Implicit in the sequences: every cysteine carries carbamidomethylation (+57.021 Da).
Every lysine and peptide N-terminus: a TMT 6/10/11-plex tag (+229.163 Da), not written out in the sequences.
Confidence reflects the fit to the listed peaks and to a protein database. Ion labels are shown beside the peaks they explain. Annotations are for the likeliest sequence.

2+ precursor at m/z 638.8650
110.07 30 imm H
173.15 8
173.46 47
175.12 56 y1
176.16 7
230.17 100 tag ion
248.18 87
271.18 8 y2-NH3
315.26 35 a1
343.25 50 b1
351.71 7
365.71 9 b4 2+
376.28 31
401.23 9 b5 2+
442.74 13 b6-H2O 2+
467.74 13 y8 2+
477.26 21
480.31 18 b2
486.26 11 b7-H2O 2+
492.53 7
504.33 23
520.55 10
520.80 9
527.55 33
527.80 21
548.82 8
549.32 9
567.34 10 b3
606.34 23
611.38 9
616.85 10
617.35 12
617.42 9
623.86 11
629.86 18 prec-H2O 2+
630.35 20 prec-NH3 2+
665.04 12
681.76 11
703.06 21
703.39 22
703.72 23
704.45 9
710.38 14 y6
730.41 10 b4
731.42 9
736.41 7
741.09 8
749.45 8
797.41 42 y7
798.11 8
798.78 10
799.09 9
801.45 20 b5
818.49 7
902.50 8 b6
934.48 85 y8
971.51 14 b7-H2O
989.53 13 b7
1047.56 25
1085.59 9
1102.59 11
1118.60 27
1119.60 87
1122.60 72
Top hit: LHSYATSIR
How sure: 99%
Other possibilities: nothing close
Modifications: only the fixed ones
Elemental formula: C54[13C]4H94N15[15N]O16
Calculated mass: 1275.7138 Da
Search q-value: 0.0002
Protein's organism: Homo sapiens
Order not shown by the fragments: none

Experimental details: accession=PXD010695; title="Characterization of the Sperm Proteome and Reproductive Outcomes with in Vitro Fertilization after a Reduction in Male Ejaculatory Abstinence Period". Sample organism: Homo sapiens. Sample conditions: material: sperm from semen; clinical group: normal. The protease here was trypsin. Setup: Orbitrap Fusion, HCD.